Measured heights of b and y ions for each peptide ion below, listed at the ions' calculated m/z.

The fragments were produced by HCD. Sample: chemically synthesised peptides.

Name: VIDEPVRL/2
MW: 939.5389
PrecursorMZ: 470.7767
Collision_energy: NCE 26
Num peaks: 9
132.102 4 y1
213.160 19 b2
328.187 5 b3
421.243 3 y7++
457.229 2 b4
484.324 18 y4
613.367 14 y5
728.394 100 y6
841.478 11 y7

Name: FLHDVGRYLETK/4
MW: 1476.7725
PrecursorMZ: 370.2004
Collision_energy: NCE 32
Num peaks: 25
147.113 43 y1
199.613 4 b3++
248.160 71 y2
257.126 7 b4++
261.160 2 b2
330.171 1 b8+++
377.203 7 y3
398.219 12 b3
405.229 1 y6++
406.547 100 y10+++
413.222 11 b7++
433.740 18 y7++
444.242 12 y11+++
483.274 24 y8++
490.287 8 y4
494.754 9 b8++
513.246 8 b4
540.788 50 y9++
551.296 2 b9++
609.317 28 y10++
653.350 3 y5
825.437 1 b7
866.473 8 y7
965.541 5 y8
1080.568 6 y9

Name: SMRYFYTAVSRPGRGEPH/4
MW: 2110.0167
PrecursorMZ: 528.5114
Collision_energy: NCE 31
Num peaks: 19
156.077 82 y1
253.130 50 y2
343.160 9 b5++
375.181 9 b3
388.207 9 y11+++
421.890 14 y12+++
475.215 5 b7++
476.244 5 y13+++
496.755 9 y9++
538.244 14 b4
546.289 41 y10++
581.807 82 y11++
620.305 77 b16+++
631.655 5 y16+++
632.331 100 y12++
652.656 36 b17+++
685.313 45 b5
713.863 23 y13++
848.376 18 b6

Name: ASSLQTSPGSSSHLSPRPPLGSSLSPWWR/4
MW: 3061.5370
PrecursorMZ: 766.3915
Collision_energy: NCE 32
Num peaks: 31
159.076 10 b2
175.119 15 y1
246.108 9 b3
359.193 9 b4
644.330 10 y4
658.355 9 y17+++
691.864 5 y12++
731.362 6 y5
745.387 5 y20+++
764.394 6 y21+++
796.745 100 y22+++
818.441 24 y14++
825.756 39 y23+++
839.430 4 b26+++
844.446 5 y6
859.438 26 y24+++
861.957 43 y15++
902.125 5 y25+++
916.437 4 b10
918.499 22 y16++
937.971 4 b19++
963.482 4 b28+++
987.029 11 y17++
994.513 7 b20++
1030.545 6 y18++
1074.061 7 y19++
1117.577 6 y20++
1146.088 6 y21++
1194.614 35 y22++
1238.130 6 y23++
1288.654 9 y24++

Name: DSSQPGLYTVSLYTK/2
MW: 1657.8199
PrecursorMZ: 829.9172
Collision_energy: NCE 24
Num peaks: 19
147.113 2 y1
203.066 19 b2
248.160 3 y2
290.098 4 b3
411.224 5 y3
418.157 14 b4
515.210 1 b5
524.308 2 y4
611.340 8 y5
621.342 32 y11++
685.315 4 b7
685.372 2 y12++
710.408 4 y6
811.456 10 y7
848.378 2 b8
974.519 16 y8
1087.603 2 y9
1144.625 6 y10
1241.678 100 y11

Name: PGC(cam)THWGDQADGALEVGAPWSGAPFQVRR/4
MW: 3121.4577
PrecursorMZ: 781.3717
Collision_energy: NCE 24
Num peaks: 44
155.081 1 b2
175.119 2 y1
268.161 1 y6+++
315.112 2 b3
370.153 2 b6++
434.235 5 y11+++
456.177 7 b8++
509.944 1 y14+++
520.206 11 b9++
553.219 8 b5
555.725 10 b10++
590.653 2 y16+++
602.323 1 y10++
613.238 26 b11++
641.749 14 b12++
650.849 41 y11++
677.267 39 b13++
686.368 14 y12++
714.878 100 y13++
733.810 21 b14++
739.298 4 b6
764.413 66 y14++
796.320 1 b7
798.331 37 b15++
828.934 78 y15++
847.865 15 b16++
857.423 5 y24+++
876.376 5 b17++
885.476 44 y16++
911.346 5 b8
911.894 4 b18++
920.995 8 y17++
936.792 1 y26+++
949.505 20 y18++
1007.019 19 y19++
1009.142 2 y28+++
1039.405 3 b9
1042.537 7 y20++
1106.567 3 y21++
1110.442 3 b10
1192.591 2 y23++
1225.469 3 b11
1282.491 1 b12
1353.528 7 b13

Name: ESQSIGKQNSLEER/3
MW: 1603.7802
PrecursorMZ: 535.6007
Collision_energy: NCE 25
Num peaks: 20
175.119 2 y1
217.082 3 b2
273.648 1 y4++
304.162 6 y2
317.164 1 y5++
345.140 1 b3
432.173 2 b4
433.204 14 y3
438.215 2 y7++
502.262 5 y8++
530.257 2 b10++
530.773 100 y9++
546.288 13 y4
587.315 22 y10++
630.831 50 y11++
633.320 9 y5
694.860 9 y12++
738.376 4 y13++
747.363 6 y6
875.422 3 y7